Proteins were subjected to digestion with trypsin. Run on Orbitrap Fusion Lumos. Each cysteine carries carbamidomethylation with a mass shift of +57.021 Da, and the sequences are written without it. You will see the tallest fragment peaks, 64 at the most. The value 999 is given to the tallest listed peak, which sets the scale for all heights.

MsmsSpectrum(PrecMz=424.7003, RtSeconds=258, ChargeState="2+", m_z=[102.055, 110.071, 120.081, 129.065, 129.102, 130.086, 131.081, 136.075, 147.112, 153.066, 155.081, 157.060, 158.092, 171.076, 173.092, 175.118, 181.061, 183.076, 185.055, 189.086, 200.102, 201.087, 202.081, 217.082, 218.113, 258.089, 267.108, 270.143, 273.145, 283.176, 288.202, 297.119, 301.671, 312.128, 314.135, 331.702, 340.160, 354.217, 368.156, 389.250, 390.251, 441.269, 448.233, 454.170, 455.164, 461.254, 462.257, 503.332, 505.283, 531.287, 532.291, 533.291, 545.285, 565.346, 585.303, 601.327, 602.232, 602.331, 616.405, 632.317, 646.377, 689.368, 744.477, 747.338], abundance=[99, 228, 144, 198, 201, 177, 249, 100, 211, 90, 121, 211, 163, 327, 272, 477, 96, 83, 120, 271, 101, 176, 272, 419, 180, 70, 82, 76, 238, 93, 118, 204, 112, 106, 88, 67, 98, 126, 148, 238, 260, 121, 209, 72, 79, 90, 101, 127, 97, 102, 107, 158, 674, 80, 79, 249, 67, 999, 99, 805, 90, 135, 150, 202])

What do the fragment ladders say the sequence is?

The precursor appears at m/z 424.7003 with charge 2+; its neutral mass is 847.386 Da.

y fragments, read from the C-terminus, starting with one water and one proton (19.018):
y1 175.118: +156.100 = R
y2 288.202: +113.084 = L/I
y3 448.233: +160.031 = C(+57.02)
y4 545.285: +97.052 = P
y5 632.317: +87.032 = S
Delta mass, final y ion to intact peptide (MH+): 216.08 = possibly D + T, or E + S

What the steps support is <gap 216.08>SPCLR; they leave the rest open. Read L as L or I.

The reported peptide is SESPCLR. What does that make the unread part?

216.08: SE, 216.075 by calculation
Calculated mass 847.386 Da; observed 847.386 Da.

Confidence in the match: 95%
Peak annotations: E immonium 102.055, y1-NH3 158.092, y1 175.118, a2 189.086, b2 217.082, y4^2 273.145, y2 288.202, int(ESP) 314.135, y3 448.233, y4 545.285, y5 632.317